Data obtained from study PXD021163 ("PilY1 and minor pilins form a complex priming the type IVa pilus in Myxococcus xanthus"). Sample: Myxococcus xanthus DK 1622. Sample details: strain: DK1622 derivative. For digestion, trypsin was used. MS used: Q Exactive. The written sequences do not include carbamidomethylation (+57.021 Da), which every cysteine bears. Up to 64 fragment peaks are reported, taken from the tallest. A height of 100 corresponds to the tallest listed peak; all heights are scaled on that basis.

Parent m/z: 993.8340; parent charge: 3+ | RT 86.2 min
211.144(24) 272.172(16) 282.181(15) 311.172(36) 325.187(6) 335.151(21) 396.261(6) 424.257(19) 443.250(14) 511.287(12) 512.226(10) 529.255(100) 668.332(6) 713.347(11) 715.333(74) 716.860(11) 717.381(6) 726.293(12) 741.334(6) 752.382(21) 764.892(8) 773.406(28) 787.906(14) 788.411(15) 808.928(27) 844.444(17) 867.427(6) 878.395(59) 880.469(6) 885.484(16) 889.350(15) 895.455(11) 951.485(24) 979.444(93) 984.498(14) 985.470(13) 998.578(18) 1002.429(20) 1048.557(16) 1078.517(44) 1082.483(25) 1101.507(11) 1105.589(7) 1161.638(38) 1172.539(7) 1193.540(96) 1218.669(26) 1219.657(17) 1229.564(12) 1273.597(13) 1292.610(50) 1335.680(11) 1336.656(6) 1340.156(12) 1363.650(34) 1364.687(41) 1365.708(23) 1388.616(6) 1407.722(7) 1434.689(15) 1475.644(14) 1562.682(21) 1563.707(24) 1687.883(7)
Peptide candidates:
#1 LPAPVGVHNLYGPTEAAVDVTYWPCPR	0.99
Modified residues: only the fixed ones
Calculated mass: 2978.4749 Da
Precursor error: +1.8 ppm
Share of listed intensity explained: 61%
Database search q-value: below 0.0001
Protein: Non-ribosomal peptide synthetase/polyketide synthase (MXAN_3779, Q1D5W2)
Protein's organism: Myxococcus xanthus
Precursor neutral mass: 2978.480 Da
Order not fixed by the main ion series: L1-P2, P4-N9, P13-E15, P24-C25, P26-R27
Annotated peaks:
211.144(24)[b2] 272.172(16)[y2] 282.181(15)[b3] 311.172(36)[?] 325.187(6)[int(APVG)] 335.151(21)[?] 396.261(6)[?] 424.257(19)[?] 443.250(14)[b9++] 511.287(12)[?] 512.226(10)[y4-NH3] 529.255(100)[y4] 668.332(6)[?] 713.347(11)[?] 715.333(74)[y5] 716.860(11)[?] 717.381(6)[?] 726.293(12)[?] 741.334(6)[?] 752.382(21)[?] 764.892(8)[b15-NH3++] 773.406(28)[b15++] 787.906(14)[?] 788.411(15)[?] 808.928(27)[b16++] 844.444(17)[b17++] 867.427(6)[?] 878.395(59)[y6] 880.469(6)[?] 885.484(16)[b9] 889.350(15)[?] 895.455(11)[?] 951.485(24)[b19++] 979.444(93)[y7] 984.498(14)[?] 985.470(13)[?] 998.578(18)[b10] 1002.429(20)[?] 1048.557(16)[?] 1078.517(44)[y8] 1082.483(25)[?] 1101.507(11)[?] 1105.589(7)[?] 1161.638(38)[b11] 1172.539(7)[?] 1193.540(96)[y9] 1218.669(26)[b12] 1219.657(17)[?] 1229.564(12)[?] 1273.597(13)[?] 1292.610(50)[y10] 1335.680(11)[?] 1336.656(6)[?] 1340.156(12)[?] 1363.650(34)[y11] 1364.687(41)[?] 1365.708(23)[?] 1388.616(6)[?] 1407.722(7)[?] 1434.689(15)[y12] 1475.644(14)[?] 1562.682(21)[?] 1563.707(24)[?] 1687.883(7)[b17]